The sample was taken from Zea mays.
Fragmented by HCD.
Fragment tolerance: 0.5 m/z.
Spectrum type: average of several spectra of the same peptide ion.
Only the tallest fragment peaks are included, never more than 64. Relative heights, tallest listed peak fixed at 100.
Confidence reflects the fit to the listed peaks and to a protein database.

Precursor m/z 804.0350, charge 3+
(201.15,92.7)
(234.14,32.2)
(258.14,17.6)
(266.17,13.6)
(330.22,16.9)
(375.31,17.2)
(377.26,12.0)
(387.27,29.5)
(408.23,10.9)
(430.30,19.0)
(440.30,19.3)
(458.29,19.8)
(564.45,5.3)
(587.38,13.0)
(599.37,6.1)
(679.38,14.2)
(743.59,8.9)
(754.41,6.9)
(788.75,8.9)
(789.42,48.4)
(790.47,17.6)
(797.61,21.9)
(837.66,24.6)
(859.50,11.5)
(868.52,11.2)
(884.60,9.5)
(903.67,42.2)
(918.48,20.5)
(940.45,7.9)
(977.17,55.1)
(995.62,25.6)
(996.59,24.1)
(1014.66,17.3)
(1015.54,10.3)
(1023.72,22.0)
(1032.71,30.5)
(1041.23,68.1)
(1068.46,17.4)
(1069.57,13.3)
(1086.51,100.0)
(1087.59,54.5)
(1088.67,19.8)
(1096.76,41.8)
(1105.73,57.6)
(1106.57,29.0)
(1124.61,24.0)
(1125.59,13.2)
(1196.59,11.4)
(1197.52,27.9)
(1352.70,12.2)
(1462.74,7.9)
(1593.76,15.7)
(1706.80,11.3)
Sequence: SLEGAFVLNQHQPAEHDESSSQ
Confidence: very strong
Molecular formula: C101H152N30O39; Calculated monoisotopic mass: 2409.0833 Da; Explained intensity: 69%; Bonds covered: 12 of 21; Residues the ladder does not order: S1-L2, N9-Q12, P13-A14, H16-E18, S21-Q22
Peak identities: {"234.14": "y_2", "408.23": "y_4", "789.42": "y_7", "918.48": "y_8", "1086.51": "y_10", "1593.76": "y_14", "797.61": "y_14(2+)", "1706.80": "y_15", "903.67": "y_16(2+)", "977.17": "y_17(2+)", "1041.23": "y_19(2+)", "1105.73": "y_20(2+)", "201.15": "b_2", "330.22": "b_3", "387.27": "b_4", "458.29": "b_5", "1068.46": "y_10-18", "1197.52": "y_11-17", "1462.74": "y_13-17", "1096.76": "y_20-18(2+)", "440.30": "b_5-18", "587.38": "b_6-18", "430.30": "a_5", "1196.59": "b_11 or y_11-18", "790.47": "y_7 M+1", "1069.57": "y_10-18 M+1", "1087.59": "y_10 M+1"}